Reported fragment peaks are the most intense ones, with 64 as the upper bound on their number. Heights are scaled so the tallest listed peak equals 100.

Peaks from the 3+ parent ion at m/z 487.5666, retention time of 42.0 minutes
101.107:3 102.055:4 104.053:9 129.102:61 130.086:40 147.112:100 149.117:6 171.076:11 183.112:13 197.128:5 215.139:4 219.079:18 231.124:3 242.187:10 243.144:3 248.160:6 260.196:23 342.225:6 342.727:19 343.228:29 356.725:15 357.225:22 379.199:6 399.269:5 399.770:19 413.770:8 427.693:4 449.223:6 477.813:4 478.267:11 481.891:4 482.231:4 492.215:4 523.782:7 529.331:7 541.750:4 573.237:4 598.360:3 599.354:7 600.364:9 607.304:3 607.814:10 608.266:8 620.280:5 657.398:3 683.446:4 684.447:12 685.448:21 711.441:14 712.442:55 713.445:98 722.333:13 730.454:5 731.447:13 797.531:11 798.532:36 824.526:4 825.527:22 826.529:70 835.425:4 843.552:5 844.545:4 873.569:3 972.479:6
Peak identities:
| m/z | ion |
|---|---|
| 147.112 | y1 +K |
| 248.160 | y2 +T |
| 379.199 | y3 +M |
| 478.267 | y4 +V |
| 607.304 | y5 +E |
| 722.333 | y6 +D |
| 835.425 | y7 +I |
| 972.479 | y8 +H |
| 607.814 | y10²⁺ +NK |
| 449.223 | y11³⁺ +M |
| 427.693 | b7²⁺ |
| 492.215 | b8²⁺ +E |
| 541.750 | b9²⁺ +V |
| 129.102 | y1-H2O |
| 130.086 | y1-NH3 |
| 231.124 | y4-NH3²⁺ |
| 608.266 | b5-H2O |
| 219.079 | a2 |
| 481.891 | precursor-NH3³⁺ |
| 101.107 | imm K |
| 102.055 | imm E |
| 104.053 | imm M |
Proposed peptide: DMNKHIDEVMTK (confidence 99%)
Modified residues: none
Share of listed intensity explained: 34%
Bond coverage: 10 of 11
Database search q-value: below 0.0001
Source protein: Inosine-5'-monophosphate dehydrogenase (guaB, A0A139LT80)
Residues: 148-159
Order taken from the database: N3-K4

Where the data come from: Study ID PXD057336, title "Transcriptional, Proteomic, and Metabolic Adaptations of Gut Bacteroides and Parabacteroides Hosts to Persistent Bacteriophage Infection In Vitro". The digestion used trypsin. Tandem mass spectra were obtained on Orbitrap Exploris 480 by means of HCD fragmentation.